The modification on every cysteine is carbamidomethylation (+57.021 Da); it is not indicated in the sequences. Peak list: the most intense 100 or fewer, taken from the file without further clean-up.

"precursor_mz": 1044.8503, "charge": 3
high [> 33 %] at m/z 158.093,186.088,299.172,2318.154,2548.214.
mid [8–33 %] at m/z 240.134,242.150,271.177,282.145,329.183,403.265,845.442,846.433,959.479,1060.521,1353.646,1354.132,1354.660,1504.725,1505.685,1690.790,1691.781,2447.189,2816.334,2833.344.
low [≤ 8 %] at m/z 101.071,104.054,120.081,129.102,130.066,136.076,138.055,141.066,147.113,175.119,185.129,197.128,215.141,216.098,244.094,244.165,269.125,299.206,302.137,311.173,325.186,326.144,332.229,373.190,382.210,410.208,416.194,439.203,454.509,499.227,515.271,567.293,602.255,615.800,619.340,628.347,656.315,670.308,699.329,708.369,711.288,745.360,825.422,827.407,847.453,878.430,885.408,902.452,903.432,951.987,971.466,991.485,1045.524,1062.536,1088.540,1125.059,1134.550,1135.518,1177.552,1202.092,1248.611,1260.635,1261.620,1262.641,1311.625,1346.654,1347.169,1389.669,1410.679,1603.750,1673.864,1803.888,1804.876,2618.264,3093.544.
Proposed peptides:
1. NAIQSATEAACLVLSVDETVTNPESEAGKK, 0.99
Calculated mass: 3131.5292 Da
Mass error: -0.1 ppm
Bonds covered: 21 of 29
Protein's organism: Trypanosoma brucei
Residues whose order the peaks leave open: N1-A2, S5-A6, C11-L12, T19-V20, P23-E24, S25-E26, G28-K29
Ion assignments: 101.071 imm(Q); 129.102 y1-H2O; 147.113 y1; 158.093 a2; 185.129 int AI; 186.088 b2; 216.098 int QS; 242.150 int IQ; 271.177 a3; 282.145 b3-NH3; 299.172 b3; 311.173 int IQS-H2O; 329.183 int IQS; 332.229 y3; 373.190 int CLV; 403.265 y4; 410.208 b4-NH3; 416.194 int AACL; 567.293 b6-H2O; 619.340 y6; 845.442 y8; 902.452 y17++; 951.987 y18++; 959.479 y9; 1060.521 y10; 1088.540 y20++; 1260.635 y12; 1311.625 b13-H2O; 1353.646 y26++; 1389.669 y13; 1504.725 y14; 1603.750 y15; 1690.790 y16; 1691.781 y16 iso1; 1803.888 y17; 2318.154 y22; 2447.189 y23; 2548.214 y24; 2816.334 y27-H2O

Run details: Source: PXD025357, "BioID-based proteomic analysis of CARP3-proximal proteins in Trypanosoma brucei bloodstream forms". The biological source of the sample is Trypanosoma brucei. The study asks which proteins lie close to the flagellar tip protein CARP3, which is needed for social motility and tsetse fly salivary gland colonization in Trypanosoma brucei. BioID streptavidin enrichment; short SDS-PAGE single band, reduction, alkylation, in-gel trypsin digest; nanoLC C18 108 min gradient on Q Exactive, positive mode, top-12 data-dependent HCD. Experimental condition: material: cells; time: bloodstream form. The proteins were cleaved with trypsin. Data were collected on Q Exactive. The peak lists were processed by MaxQuant, which moves fragments of known charge to their 1+ m/z.